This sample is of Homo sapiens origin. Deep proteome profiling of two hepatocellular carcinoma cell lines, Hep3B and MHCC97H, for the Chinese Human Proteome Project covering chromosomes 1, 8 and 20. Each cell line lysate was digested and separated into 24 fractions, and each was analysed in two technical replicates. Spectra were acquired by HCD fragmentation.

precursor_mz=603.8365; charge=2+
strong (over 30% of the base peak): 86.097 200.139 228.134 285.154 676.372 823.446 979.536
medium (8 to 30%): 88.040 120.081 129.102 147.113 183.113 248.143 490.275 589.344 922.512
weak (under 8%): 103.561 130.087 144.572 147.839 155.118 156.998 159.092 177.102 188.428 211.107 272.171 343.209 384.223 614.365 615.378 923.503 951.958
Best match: NLGVFSVFAPR (99%)
Monoisotopic mass: 1205.6557 Da
Explained intensity: 81%
Bonds covered: 8 of 10
Protein: Structural maintenance of chromosomes flexible hinge domain-containing protein 1 (SMCHD1, A6NHR9)
Organism: Homo sapiens
Residues whose order the peaks leave open: N1-L2, P10-R11
Peak labels:
86.097 → imm(L/I)
120.081 → imm(F)
200.139 → a2
211.107 → b2-NH3
228.134 → b2
272.171 → y2
285.154 → b3
343.209 → y3
384.223 → b4
490.275 → y4
589.344 → y5
676.372 → y6
823.446 → y7
922.512 → y8
979.536 → y9